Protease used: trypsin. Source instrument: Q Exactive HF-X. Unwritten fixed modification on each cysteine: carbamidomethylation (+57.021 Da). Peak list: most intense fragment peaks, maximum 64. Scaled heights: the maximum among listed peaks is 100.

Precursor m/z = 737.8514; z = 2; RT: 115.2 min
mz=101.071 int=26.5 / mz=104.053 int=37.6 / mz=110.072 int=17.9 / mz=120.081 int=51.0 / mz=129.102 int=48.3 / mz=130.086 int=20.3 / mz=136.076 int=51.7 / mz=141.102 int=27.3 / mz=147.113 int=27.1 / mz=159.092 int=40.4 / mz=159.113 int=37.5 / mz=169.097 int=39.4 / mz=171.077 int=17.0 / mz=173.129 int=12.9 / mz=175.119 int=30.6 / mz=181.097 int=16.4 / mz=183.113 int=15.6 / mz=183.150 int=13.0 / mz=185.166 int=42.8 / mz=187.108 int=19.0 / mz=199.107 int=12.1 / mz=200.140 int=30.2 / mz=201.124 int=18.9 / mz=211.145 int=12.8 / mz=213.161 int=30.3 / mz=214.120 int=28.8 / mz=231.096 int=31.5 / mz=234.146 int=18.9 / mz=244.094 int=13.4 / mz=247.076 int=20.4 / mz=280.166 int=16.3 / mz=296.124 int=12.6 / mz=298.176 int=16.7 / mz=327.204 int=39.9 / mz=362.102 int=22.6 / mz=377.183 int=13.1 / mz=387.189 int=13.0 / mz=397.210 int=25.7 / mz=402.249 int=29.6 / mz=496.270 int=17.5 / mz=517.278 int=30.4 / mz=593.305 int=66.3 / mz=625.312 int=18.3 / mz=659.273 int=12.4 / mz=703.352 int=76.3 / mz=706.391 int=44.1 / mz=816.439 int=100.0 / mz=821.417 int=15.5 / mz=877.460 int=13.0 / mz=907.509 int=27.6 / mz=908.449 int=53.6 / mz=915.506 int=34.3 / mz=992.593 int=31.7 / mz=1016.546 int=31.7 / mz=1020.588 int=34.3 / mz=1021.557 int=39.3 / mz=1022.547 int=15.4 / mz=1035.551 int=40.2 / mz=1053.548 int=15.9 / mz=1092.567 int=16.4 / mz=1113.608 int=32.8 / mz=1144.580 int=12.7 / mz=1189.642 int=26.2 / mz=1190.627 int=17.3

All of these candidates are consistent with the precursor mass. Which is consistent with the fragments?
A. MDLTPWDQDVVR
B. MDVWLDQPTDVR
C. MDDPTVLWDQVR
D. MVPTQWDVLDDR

(C)
In terms of matched b and y ions, the counts are 2 for A, 2 for B, 11 for C and 1 for D.

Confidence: very strong
Fragment annotation:
ion	m/z
y1 +R	175.12
y3 +QV	402.25
y4 +D	517.28
y5 +W	703.35
y6 +L	816.44
y7 +V	915.51
y8 +T	1016.55
y9 +P	1113.61
b2 +MD	247.08
b3 +D	362.10
b6 +PTV	659.27
PTV-18 internal	280.17
PTV internal	298.18
imm. Q	101.07
imm. M	104.05
imm. W	159.09